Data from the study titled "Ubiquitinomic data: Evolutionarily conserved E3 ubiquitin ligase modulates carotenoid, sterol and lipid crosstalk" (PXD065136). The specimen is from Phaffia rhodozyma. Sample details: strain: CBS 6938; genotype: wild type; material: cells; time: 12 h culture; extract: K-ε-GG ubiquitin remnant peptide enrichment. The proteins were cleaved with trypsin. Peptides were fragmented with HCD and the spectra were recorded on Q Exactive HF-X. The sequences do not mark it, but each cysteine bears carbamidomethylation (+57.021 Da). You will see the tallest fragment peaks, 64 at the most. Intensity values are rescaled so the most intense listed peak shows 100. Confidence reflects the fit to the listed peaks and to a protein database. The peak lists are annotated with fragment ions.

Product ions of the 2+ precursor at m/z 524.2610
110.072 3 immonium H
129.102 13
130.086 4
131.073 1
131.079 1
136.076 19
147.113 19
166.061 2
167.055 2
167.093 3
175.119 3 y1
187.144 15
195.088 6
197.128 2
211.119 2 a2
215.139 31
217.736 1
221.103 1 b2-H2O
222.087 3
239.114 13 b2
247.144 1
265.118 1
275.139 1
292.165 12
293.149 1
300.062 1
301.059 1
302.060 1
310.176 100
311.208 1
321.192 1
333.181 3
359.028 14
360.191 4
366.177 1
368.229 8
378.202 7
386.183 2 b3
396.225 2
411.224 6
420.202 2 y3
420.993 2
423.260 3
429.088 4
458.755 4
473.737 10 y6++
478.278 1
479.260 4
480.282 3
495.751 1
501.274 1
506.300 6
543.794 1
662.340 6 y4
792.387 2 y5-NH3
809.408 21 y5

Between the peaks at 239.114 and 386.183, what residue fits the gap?
Spacing 147.069 -> phenylalanine (F), residue mass 147.068.

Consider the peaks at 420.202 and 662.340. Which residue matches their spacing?
The residue matching the gap of 242.138 is lysine (K) with a diglycine remnant of ubiquitin, residue mass 242.138.

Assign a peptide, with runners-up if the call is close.
THFK(gg)NMR
Assignment confidence: 99%

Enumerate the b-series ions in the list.
b2 and b3.